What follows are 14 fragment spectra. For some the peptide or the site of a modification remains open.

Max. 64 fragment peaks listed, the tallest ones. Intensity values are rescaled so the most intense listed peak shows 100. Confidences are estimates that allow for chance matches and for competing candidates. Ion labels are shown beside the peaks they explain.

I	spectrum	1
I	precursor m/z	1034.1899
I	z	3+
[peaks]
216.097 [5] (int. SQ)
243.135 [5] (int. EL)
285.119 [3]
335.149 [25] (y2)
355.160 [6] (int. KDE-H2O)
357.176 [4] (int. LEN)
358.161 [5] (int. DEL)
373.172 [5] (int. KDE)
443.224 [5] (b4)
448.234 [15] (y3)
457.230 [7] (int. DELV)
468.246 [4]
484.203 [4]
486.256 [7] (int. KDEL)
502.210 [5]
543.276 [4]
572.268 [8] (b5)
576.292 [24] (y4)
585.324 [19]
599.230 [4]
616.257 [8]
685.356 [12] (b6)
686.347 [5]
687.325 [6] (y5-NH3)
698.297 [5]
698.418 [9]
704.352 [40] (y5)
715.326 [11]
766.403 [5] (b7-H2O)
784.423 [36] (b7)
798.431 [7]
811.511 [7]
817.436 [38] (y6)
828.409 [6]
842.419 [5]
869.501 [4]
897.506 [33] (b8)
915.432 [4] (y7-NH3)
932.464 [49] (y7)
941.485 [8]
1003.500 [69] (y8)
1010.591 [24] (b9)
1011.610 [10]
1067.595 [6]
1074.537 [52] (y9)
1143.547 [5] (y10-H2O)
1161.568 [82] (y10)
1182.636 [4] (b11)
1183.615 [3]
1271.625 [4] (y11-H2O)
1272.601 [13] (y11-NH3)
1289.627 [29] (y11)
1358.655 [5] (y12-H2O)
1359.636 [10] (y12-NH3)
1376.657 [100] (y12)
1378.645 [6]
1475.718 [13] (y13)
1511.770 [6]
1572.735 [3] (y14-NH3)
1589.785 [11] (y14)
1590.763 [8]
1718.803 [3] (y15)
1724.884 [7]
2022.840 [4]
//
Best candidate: AQKDELVLLGN[Deamidated]SLENVSQSAADIQQIC[Carbamidomethyl]R (secure)
Modified residues: deamidation on N11 and carbamidomethylation on C27; Elemental formula: C129H218N38O48S; Cleavages seen: 21 of 27; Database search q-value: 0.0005; Species: Verticillium dahliae; Order taken from the database: A1-D4, G10-N11, S12-L13, C27-R28

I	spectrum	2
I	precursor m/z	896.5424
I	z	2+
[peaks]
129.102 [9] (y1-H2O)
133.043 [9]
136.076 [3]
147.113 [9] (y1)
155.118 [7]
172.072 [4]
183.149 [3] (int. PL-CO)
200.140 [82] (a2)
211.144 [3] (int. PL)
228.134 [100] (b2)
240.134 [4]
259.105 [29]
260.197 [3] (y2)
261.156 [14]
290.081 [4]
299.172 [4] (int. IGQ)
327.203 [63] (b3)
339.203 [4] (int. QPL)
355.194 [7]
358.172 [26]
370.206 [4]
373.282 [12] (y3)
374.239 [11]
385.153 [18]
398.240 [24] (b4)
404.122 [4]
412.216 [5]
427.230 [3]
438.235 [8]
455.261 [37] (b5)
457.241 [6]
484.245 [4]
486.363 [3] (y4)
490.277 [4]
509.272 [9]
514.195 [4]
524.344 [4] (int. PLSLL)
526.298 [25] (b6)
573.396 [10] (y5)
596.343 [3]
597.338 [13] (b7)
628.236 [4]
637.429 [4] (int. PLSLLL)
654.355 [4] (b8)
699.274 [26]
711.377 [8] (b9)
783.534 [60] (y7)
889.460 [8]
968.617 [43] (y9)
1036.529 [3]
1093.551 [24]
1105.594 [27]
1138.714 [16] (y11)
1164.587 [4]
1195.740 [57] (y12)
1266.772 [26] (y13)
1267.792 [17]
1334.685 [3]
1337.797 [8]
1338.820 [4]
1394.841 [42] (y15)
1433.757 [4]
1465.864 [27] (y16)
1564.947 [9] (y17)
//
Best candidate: [Carbamidomethyl]-AVVAGAAGGIGQPLSLLLK (favoured)

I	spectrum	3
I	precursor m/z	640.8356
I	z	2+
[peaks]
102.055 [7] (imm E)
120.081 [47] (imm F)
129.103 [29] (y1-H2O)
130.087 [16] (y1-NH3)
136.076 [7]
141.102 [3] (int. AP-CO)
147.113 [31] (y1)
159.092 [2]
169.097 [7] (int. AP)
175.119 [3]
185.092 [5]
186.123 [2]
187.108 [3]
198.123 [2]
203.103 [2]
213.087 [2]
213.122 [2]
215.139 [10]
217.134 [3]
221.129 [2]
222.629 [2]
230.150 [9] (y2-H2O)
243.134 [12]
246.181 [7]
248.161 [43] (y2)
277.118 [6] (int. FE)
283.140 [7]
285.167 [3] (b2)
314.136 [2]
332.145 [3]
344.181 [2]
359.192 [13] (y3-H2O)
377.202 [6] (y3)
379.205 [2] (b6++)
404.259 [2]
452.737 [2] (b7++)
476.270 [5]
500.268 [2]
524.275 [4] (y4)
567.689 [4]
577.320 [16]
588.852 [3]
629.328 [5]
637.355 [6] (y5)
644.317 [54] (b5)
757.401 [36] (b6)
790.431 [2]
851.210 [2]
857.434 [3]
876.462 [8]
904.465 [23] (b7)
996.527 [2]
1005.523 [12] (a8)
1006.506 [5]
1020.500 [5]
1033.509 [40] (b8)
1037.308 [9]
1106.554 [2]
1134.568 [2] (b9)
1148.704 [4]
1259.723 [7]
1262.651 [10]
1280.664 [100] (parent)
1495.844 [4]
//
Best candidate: [Carbamidomethyl]-RAPFDLFETK (uncertain)

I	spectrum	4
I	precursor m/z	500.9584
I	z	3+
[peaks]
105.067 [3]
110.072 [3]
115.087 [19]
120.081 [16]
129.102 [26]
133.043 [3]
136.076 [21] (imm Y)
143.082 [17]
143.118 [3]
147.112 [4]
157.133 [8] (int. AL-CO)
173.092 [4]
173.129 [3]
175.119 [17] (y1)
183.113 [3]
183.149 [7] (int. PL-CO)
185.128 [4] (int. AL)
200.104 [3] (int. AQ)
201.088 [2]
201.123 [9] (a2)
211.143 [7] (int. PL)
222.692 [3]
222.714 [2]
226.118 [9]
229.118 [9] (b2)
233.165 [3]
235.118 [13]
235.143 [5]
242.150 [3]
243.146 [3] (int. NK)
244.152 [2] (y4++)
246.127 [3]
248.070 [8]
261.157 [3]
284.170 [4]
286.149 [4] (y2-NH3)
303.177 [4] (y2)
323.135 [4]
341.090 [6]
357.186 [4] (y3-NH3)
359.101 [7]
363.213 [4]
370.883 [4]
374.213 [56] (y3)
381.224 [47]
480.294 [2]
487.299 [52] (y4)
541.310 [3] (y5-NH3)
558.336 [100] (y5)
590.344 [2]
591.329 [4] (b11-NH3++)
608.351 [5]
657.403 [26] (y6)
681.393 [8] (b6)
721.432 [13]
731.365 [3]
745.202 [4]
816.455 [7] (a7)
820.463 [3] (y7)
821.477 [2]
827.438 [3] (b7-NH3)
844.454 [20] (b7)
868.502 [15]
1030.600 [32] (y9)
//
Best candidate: IDNKPLYVALAQR (probable)
Modified residues: none; Elemental formula: C68H113N19O19; Cleavages seen: 9 of 12; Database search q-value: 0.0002; Order taken from the database: I1-D2, N3-K4, P5-L6

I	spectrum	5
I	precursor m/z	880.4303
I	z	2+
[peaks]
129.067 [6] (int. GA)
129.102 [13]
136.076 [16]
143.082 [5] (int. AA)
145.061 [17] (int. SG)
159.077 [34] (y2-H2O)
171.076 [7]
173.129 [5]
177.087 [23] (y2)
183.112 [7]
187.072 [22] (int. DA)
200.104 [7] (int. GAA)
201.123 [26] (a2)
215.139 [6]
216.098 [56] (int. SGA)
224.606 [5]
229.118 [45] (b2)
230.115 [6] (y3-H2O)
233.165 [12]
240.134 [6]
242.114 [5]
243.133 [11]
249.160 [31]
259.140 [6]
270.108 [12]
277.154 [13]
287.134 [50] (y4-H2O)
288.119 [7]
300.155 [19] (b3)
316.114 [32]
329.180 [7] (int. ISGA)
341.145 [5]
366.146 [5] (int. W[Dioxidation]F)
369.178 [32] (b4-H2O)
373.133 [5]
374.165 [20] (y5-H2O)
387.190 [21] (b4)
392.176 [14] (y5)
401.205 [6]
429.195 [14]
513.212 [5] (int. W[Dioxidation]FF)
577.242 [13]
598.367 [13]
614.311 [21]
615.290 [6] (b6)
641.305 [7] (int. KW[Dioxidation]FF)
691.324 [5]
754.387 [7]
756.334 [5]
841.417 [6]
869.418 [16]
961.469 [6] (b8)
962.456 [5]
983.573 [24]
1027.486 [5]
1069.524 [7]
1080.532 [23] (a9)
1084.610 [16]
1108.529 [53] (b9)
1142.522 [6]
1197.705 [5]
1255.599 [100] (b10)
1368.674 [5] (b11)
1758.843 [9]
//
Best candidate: IDASIDKW[Dioxidation]FFISGAAS (probable)
Modified residues: dioxidation on W8; Elemental formula: C81H118N18O26; Cleavages seen: 9 of 15; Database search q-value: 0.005; Species: Verticillium dahliae; Order taken from the database: I1-D2, I5-D6, K7-W8, S12-A14, A15-S16

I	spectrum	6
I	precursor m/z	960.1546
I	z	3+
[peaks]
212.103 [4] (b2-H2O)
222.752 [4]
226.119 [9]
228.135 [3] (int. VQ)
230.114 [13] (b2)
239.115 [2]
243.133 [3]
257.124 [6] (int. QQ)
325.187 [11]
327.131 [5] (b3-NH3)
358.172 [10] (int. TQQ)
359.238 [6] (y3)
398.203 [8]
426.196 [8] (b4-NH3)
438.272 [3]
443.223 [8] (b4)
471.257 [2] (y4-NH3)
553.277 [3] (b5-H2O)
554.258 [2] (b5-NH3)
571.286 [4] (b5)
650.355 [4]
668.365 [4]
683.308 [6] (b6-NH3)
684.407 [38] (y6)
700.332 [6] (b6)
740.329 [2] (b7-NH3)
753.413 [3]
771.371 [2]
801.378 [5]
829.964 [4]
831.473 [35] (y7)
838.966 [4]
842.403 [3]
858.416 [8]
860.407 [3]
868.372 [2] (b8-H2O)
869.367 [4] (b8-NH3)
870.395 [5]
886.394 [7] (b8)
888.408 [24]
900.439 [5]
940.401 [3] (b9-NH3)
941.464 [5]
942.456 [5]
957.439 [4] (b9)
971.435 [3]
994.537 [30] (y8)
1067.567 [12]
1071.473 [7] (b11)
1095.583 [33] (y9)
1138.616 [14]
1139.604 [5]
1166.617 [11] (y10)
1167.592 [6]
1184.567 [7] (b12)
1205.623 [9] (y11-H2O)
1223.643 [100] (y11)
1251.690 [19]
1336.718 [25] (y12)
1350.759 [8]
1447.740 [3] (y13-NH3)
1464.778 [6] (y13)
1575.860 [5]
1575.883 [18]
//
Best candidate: QTNVQEGEAGGITQQIGATYFPVEAIR picked at isotope +1 (secure)
Modified residues: none; Elemental formula: C125H197N35O43; Cleavages seen: 17 of 26; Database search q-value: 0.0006; Order taken from the database: Q1-T2, N3-V4, G7-E8, T13-Q14, P22-E24, A25-R27

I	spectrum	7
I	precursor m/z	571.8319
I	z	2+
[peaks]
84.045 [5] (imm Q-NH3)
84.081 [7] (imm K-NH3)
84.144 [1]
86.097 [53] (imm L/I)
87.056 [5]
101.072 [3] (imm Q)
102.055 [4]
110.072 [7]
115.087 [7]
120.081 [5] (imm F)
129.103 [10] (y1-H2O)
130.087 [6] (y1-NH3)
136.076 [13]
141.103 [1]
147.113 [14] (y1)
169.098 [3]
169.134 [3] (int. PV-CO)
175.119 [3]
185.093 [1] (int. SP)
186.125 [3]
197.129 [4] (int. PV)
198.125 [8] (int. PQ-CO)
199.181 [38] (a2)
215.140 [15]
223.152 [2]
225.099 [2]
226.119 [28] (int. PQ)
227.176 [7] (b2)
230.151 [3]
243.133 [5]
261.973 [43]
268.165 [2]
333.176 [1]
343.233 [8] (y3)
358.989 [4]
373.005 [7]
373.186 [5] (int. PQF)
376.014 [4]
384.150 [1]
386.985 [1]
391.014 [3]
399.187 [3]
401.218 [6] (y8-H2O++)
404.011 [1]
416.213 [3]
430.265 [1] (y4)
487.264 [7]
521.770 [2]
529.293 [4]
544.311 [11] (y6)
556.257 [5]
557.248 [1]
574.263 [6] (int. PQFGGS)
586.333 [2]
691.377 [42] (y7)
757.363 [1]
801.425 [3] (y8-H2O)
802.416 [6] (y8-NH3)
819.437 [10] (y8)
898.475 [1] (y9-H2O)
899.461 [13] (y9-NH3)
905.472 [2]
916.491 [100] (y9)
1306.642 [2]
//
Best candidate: LIPQFGGSPVK (secure)
Modified residues: none; Elemental formula: C54H87N13O14; Cleavages seen: 7 of 10; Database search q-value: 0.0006; Species: Verticillium dahliae; Order taken from the database: P9-V10

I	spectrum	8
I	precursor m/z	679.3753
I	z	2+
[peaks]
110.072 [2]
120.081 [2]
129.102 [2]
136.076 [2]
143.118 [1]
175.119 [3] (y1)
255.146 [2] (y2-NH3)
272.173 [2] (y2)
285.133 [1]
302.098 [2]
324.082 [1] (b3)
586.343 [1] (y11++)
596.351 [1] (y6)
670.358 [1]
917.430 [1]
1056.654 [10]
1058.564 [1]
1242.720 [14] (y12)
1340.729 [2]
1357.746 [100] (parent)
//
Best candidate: DADIIVIPAGVPR + a sodium ion in place of a proton (+21.982 Da) (site open) (probable)

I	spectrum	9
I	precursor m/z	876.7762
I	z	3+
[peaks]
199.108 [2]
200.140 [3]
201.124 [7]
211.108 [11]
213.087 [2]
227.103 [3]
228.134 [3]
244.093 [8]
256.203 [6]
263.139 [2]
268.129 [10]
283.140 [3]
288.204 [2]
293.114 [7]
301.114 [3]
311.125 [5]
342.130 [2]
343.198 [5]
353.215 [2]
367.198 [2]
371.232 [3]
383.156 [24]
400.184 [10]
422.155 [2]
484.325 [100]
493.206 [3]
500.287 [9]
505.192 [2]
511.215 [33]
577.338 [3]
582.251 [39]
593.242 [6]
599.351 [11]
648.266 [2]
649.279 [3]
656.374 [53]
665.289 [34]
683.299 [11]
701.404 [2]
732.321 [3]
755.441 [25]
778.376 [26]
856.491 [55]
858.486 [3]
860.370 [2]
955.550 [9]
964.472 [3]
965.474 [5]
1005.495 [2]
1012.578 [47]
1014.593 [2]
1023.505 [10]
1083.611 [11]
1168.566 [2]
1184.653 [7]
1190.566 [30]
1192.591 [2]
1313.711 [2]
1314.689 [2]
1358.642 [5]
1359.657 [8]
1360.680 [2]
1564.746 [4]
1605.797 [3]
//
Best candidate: unidentified

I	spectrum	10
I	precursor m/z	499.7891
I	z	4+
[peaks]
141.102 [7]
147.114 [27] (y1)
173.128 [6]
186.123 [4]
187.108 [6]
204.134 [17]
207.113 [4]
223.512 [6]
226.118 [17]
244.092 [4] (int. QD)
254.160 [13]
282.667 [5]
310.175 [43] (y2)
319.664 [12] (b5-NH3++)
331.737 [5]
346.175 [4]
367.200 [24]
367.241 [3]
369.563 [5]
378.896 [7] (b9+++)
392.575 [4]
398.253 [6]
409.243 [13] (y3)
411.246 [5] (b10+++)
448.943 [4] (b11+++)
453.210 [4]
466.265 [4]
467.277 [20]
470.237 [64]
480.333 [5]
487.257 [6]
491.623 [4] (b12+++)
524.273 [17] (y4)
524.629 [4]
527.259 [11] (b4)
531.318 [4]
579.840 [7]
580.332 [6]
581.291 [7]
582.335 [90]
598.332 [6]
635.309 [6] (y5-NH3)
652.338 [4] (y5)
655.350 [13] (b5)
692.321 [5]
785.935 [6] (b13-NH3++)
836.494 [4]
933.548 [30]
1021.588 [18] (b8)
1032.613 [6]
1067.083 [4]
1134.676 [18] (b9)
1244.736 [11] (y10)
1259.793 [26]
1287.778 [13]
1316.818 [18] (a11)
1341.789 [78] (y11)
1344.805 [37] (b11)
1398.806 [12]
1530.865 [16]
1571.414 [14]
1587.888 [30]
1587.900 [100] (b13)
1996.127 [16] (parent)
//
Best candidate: [Carbamidomethyl]-RPTDKPLRLPLQDVYK (uncertain) or RPTDK[Carbamidomethyl]PLRLPLQDVYK (outside chance)

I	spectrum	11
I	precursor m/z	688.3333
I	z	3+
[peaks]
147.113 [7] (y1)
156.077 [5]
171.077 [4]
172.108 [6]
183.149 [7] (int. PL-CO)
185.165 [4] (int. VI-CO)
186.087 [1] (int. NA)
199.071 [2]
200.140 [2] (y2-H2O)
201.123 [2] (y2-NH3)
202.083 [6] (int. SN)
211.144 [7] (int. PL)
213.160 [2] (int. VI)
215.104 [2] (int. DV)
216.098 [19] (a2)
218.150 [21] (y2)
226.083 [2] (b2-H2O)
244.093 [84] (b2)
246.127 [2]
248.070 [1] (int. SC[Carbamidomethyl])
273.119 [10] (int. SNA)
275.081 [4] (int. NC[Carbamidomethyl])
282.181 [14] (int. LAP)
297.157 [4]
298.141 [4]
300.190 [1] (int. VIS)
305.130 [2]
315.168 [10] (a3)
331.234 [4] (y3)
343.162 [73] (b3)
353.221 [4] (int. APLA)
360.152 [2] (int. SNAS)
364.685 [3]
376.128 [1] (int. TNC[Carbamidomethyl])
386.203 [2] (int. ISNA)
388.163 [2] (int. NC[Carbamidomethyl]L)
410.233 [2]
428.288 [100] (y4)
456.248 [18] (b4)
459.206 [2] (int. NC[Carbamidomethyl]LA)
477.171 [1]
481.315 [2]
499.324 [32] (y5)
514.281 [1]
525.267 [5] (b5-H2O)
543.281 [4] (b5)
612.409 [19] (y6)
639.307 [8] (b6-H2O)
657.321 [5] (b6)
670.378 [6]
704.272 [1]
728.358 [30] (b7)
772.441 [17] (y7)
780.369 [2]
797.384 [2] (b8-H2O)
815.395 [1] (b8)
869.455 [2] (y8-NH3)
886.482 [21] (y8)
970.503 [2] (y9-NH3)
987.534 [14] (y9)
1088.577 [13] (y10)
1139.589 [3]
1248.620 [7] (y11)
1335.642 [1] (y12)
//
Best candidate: [Carbamidomethyl]-ADVISNASC[Carbamidomethyl]TTNC[Carbamidomethyl]LAPLAK (favoured)

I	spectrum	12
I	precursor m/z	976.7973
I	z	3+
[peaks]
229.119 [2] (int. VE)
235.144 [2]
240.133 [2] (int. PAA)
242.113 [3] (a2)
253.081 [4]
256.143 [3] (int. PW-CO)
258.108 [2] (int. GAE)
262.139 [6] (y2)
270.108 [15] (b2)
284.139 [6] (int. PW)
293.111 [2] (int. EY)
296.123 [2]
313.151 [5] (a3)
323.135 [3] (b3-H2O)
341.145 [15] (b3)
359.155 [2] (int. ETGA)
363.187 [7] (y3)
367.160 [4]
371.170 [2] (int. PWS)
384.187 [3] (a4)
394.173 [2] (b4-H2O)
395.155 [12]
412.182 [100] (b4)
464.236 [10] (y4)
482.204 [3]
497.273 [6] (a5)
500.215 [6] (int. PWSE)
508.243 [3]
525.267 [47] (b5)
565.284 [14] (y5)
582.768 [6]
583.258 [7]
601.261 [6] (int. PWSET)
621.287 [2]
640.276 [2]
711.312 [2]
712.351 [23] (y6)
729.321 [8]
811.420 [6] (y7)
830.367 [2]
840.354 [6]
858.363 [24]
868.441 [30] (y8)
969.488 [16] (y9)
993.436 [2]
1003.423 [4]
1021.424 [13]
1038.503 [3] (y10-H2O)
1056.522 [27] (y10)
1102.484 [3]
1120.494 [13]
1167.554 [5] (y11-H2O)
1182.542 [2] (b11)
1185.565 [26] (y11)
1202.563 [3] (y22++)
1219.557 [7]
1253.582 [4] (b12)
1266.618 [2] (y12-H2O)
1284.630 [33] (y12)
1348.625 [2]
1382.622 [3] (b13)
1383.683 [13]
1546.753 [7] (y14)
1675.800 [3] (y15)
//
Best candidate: [Carbamidomethyl]-DPAAIPWSETGAEYVVESTGVFTTTDK (favoured)

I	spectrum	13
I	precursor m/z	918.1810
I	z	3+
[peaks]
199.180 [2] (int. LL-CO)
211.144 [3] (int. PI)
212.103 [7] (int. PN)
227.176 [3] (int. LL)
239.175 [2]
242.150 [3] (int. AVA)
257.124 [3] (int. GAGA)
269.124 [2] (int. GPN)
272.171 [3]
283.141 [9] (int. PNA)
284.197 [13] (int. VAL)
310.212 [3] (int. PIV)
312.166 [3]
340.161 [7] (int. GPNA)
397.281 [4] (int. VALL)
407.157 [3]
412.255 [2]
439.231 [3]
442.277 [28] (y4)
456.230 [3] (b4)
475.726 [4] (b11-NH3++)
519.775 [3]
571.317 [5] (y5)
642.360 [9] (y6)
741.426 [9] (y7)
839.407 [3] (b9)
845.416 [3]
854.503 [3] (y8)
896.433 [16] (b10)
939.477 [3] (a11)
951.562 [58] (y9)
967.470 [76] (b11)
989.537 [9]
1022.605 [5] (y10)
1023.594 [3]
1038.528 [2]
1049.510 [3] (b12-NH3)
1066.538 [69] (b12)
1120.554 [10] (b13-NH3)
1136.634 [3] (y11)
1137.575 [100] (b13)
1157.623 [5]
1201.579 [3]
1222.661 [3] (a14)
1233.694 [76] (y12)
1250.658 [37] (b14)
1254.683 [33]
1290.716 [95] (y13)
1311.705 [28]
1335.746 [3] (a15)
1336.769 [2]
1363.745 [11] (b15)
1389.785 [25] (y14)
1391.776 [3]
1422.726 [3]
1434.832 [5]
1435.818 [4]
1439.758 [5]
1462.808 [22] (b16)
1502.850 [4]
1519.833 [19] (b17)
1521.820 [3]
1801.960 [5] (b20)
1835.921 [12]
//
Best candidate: [Carbamidomethyl]-GNARPTGGAGAVALLVGPNAPIVAEPGLR (favoured)

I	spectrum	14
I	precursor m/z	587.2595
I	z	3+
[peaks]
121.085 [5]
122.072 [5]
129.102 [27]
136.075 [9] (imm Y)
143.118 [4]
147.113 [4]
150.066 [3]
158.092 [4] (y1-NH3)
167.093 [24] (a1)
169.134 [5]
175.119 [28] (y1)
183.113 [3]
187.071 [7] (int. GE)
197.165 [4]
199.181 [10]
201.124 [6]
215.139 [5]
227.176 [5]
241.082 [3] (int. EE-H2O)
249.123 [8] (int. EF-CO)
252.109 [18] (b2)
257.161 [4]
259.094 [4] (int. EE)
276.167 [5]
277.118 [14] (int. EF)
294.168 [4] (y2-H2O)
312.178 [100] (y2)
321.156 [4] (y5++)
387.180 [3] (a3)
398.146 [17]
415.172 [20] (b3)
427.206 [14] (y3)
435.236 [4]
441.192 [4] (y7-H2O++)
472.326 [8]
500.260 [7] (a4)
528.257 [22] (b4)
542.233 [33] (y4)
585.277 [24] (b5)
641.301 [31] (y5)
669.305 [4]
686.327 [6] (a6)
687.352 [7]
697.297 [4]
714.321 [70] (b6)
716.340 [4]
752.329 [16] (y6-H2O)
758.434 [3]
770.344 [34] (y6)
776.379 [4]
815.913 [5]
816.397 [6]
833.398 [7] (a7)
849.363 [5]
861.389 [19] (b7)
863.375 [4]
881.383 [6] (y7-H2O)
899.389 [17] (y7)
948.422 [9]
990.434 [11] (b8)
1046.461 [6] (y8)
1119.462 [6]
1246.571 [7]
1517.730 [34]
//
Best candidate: [Carbamidomethyl]-HGYIGEFEEVDDHR (favoured) or H[Carbamidomethyl]GYIGEFEEVDDHR (outside chance)

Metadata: Sample origin: Verticillium dahliae JR2. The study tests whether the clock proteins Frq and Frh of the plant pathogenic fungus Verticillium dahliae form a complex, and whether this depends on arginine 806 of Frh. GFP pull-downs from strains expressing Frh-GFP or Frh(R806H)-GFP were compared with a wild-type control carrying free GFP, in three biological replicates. enzyme=trypsin. Data were collected on Q Exactive HF. Processing: isotope clusters collapsed and converted to charge 1; other peaks left as measured.